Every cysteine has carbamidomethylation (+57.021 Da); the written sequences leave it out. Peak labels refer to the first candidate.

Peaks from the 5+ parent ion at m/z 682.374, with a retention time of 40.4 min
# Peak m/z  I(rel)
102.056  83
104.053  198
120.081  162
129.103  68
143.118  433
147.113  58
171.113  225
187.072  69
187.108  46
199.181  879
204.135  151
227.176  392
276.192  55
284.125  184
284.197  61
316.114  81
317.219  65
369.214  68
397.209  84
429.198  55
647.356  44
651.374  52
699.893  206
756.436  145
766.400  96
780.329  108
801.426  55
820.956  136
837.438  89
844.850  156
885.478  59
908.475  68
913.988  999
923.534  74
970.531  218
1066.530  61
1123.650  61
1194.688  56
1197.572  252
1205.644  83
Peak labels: y1 +K 147.113, y2 +G 204.135, y3 +L 317.219, y8 923.534, y10 +SL 1123.650, y11 +A 1194.688, y13++ +GF 699.893, y14++ +L 756.436, y15++ +E 820.956, y16++ +E 885.478, y17++ +G 913.988, y18++ +L 970.531, y18+++ 647.356, b1 +(ac)-K 171.113, y1-H2O 129.103, y2-NH3 187.108, a1 143.118, int. GE 187.072, int. IL-CO 199.181, int. IL 227.176, int. ILG 284.197, int. GEE 316.114, int. VPEA 397.209, int. LGEE 429.198, imm E 102.056, imm F 120.081
Possible identities:
#1 (ac)-KEVPEARAYLRILGEELGFASLHDLQLLGK: 0.90
Modified residues: acetylation on the N-terminus
Elemental formula: C155H251N41O45
Monoisotopic mass: 3406.8613 Da
Share of listed intensity explained: 76%
Backbone bonds with an ion: 13 of 29
From protein: Apolipoprotein B-100 (APOB, P04114)
Position in protein: 768-797
Protein's organism: Homo sapiens

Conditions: Taxonomy: Homo sapiens. Sample conditions: material: blood plasma; clinical group: obesity; extract: undepleted plasma digest. The spectra were recorded with HCD fragmentation.